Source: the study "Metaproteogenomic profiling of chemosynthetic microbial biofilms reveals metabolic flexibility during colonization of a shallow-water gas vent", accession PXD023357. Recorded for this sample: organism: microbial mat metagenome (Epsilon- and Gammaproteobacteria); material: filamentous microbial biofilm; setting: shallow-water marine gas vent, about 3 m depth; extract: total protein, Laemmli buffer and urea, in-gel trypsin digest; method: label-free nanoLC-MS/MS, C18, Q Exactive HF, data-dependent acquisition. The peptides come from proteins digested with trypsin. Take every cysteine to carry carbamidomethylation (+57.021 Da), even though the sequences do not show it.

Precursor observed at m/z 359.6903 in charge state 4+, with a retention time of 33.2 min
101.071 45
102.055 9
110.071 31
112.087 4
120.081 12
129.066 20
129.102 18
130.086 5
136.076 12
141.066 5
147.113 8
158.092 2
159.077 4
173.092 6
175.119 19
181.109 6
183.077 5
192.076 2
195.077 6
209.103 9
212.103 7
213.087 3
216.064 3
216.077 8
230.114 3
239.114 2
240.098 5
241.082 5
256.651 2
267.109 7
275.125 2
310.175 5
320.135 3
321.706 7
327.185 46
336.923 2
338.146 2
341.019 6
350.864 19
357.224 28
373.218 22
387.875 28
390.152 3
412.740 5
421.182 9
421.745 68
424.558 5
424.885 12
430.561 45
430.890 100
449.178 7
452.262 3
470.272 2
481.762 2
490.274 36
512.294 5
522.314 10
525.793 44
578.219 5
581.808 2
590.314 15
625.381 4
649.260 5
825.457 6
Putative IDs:
* GAQEAHEAIRPTR | high
Modified residues: none; Share of listed intensity explained: 57%; Cleavages seen: 9 of 12; Measured neutral mass: 1434.732 Da; Residues the ladder does not order: G1-A2, I9-R10, P11-T12
Peaks accounted for: a2 101.071; imm. E 102.055; imm. H 110.071; imm. R-NH3 112.087; b2 129.066; y1-NH3 158.092; y1 175.119; internal-AH-CO 181.109; internal-AH 209.103; b3-H2O 239.114; b3-NH3 240.098; y4-NH3++ 256.651; internal-HE 267.109; internal-EAH-H2O 320.135; y5++ 321.706; y8+++ 327.185; internal-EAH 338.146; y9+++ 350.864; y6++ 357.224; y3 373.218; y7-H2O++ 412.740; y7++ 421.745; internal-EAIR 470.272; y8-NH3++ 481.762; y8++ 490.274; y4-NH3 512.294; y9++ 525.793; y10++ 590.314; y5-NH3 625.381; y7-NH3 825.457